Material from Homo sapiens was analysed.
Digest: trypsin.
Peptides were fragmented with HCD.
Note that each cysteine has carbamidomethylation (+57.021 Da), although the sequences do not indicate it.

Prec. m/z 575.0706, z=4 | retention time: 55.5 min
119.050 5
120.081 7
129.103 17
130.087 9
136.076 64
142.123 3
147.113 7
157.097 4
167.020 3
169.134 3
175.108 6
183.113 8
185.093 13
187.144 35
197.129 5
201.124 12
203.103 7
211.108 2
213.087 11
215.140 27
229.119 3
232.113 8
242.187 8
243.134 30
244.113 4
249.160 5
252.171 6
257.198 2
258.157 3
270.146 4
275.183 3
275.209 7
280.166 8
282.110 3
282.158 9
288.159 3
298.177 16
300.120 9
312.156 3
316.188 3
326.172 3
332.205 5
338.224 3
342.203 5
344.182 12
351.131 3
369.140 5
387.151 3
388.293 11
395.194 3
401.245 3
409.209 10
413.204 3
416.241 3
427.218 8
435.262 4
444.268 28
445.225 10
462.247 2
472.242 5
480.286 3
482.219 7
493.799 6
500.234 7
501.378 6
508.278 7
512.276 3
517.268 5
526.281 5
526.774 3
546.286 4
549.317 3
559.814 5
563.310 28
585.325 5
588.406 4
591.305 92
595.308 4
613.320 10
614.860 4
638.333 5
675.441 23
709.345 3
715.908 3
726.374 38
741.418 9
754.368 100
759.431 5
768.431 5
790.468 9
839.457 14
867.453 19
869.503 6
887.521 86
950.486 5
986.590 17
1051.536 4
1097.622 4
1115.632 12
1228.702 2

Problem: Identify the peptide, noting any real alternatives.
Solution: RTWFYITTIEVPDSSILKK (0.99)

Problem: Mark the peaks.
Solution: imm F 120.081 | y1-18 129.103 | y1-17 130.087 | imm Y 136.076 | y1 147.113 | internal-VP-28 169.134 | internal-TT-28 175.108 | internal-SI-18 183.113 | internal-PD-28 185.093 | internal-IT-28 187.144 | internal-VP 197.129 | internal-SI 201.124 | internal-TT 203.103 | internal-EV-18 211.108 | internal-PD 213.087 | internal-IT 215.140 | internal-EV 229.119 | internal-LK 242.187 | internal-IE 243.134 | y2-18 257.198 | b2 258.157 | y2 275.209 | internal-PDS-18 282.110 | internal-ITT-18 298.177 | internal-PDS 300.120 | internal-VPD 312.156 | internal-ITT 316.188 | internal-EVP 326.172 | y6^2+ 338.224 | internal-IEV 342.203 | internal-TIE 344.182 | internal-PDSS 387.151 | y3 388.293 | a3 416.241 | y8-18^2+ 435.262 | y8^2+ 444.268 | y9^2+ 493.799 | internal-PDSSI 500.234 | y4 501.378 | y10-18^2+ 549.317 | a4 563.310 | y5 588.406 | b4 591.305 | internal-PDSSIL 613.320 | y11^2+ 614.860 | y6 675.441 | y13^2+ 715.908 | a5 726.374 | b5 754.368 | y7 790.468 | a6 839.457 | b6 867.453 | y8-18 869.503 | y8 887.521 | b7-18 950.486 | y9 986.590 | b8-18 1051.536 | y10-18 1097.622 | y10 1115.632

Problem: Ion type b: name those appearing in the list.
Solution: b2, b4, b5 and b6.